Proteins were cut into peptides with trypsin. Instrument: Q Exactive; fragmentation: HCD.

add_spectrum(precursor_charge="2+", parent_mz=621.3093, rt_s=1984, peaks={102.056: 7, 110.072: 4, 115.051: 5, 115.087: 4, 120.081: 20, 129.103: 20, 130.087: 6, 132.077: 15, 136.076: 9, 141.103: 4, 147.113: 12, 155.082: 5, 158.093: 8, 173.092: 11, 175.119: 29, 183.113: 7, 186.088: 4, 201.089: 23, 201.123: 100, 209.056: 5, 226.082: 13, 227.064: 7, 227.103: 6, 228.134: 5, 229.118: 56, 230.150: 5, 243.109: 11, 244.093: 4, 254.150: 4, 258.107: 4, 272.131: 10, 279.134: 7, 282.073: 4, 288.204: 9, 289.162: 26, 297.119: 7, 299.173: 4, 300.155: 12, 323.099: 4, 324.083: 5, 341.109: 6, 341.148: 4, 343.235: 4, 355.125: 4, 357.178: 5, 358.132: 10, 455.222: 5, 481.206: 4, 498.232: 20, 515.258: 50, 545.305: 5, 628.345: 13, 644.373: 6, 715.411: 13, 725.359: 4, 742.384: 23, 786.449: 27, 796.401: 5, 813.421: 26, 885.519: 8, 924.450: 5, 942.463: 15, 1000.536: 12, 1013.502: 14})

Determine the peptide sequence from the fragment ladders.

Precursor (2+) at m/z 621.3093: neutral mass 1240.604 Da.

y ladder (C-terminus first), start = water + proton (19.018):
y1 175.119: +156.101 = R
y2 289.162: +114.043 = N
y4 515.258: +226.096 = a gap consistent with E + P
y5 628.345: +113.087 = L/I
y6 742.384: +114.039 = N
y7 813.421: +71.037 = A
y8 942.463: +129.042 = E
y9 1013.502: +71.039 = A
Spacing between the final y ion and MH+: 228.11 = a gap consistent with D + L/I, or E + V, or M + P

The b series is read from the N-terminus and starts from a proton (1.007):
b2 229.118: +228.111 = a gap consistent with D + L/I, or E + V, or M + P
b3 300.155: +71.037 = A

What the steps support is [228.111]AEANL[226.096]NR; they leave the rest open. Read L as L or I.

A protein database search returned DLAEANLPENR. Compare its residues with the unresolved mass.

DL accounts for the 228.111 gap (calc. 228.111).
PE accounts for the 226.096 gap (calc. 226.095).
Total: 1240.605 Da calculated, 1240.604 Da from the precursor.

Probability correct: 99%
Matched peaks: 102.056 imm E; 158.093 y1-NH3+; 173.092 int(AE-CO); 175.119 y1+; 186.088 int(AN); 201.089 int(AE); 201.123 a2+; 226.082 int(EN-H2O); 227.103 int(PE); 228.134 int(NL); 229.118 b2+; 244.093 int(EN); 289.162 y2+; 299.173 int(ANL); 300.155 b3+; 341.148 int(PEN); 498.232 y4-NH3+; 515.258 y4+; 628.345 y5+; 725.359 y6-NH3+; 742.384 y6+; 796.401 y7-NH3+; 813.421 y7+; 924.450 y8-H2O+; 942.463 y8+; 1013.502 y9+
Likely co-fragmented peptide: NQDVAAVQEIR (2+), giving 243.109 b2+; 288.204 y2+; 545.305 y4+; 644.373 y5+; 715.411 y6+; 786.449 y7+; 885.519 y8+; 1000.536 y9+